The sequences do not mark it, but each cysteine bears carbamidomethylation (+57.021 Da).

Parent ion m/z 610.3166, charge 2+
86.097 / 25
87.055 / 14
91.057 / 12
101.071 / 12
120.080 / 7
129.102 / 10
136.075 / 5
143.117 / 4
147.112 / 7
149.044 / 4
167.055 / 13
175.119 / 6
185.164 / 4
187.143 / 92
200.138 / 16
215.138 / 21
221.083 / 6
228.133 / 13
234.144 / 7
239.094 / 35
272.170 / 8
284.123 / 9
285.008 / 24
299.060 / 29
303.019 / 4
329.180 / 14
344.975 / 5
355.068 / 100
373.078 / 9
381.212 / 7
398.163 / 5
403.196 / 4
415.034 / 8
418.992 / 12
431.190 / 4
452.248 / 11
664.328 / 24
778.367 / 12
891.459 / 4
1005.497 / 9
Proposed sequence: TLNINPDAFSK
Confidence: 99%
PTMs: none; Matched intensity: 46%; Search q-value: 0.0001; Protein: Lon protease (lon, A0A0K2GGH6); Organism: Nitrospira moscoviensis; Residues whose order the peaks leave open: T1-L2, P6-D7
What each peak is: a2 187.143, imm L/I 86.097, y6 664.328, b2 215.138, b3 329.180, imm N 87.055, y7 778.367, y4 452.248, y1-H2O 129.102, PDA internal 284.123, y9 1005.497, imm F 120.080, y2 234.144, y1 147.112, y3 381.212, NPDA internal 398.163, PDAF internal 431.190, y8 891.459

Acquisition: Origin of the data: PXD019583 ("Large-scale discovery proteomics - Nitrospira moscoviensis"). Organism(s): Nitrospira moscoviensis. Digested with trypsin. What were the spectra measured on? Q Exactive.